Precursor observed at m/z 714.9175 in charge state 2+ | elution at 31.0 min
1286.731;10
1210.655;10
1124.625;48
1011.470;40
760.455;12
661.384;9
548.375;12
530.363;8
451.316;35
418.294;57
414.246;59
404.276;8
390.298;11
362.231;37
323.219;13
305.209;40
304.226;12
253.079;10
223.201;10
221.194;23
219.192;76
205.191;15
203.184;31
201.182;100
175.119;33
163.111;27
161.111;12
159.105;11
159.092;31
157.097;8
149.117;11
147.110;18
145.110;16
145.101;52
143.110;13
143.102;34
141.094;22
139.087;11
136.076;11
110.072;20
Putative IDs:
1. (+304.21)-GPVSGFEK(+304.21) (good, 90%)
Formula: C51[13C]14H105N15[15N]2O18 | Monoisotopic mass: 1427.8234 Da | Order not shown by the fragments: P2-E7
Assigned peaks:
- 451.32: y1
- 362.23: b1
- 530.36: a3

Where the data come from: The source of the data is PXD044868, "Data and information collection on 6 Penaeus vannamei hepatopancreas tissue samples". The specimen is from Penaeus vannamei. Recorded for this sample: material: hepatopancreas; treatment: white spot syndrome virus infection; time: 12 h post infection. The digesting enzyme was trypsin. Spectra were acquired on Q Exactive HF.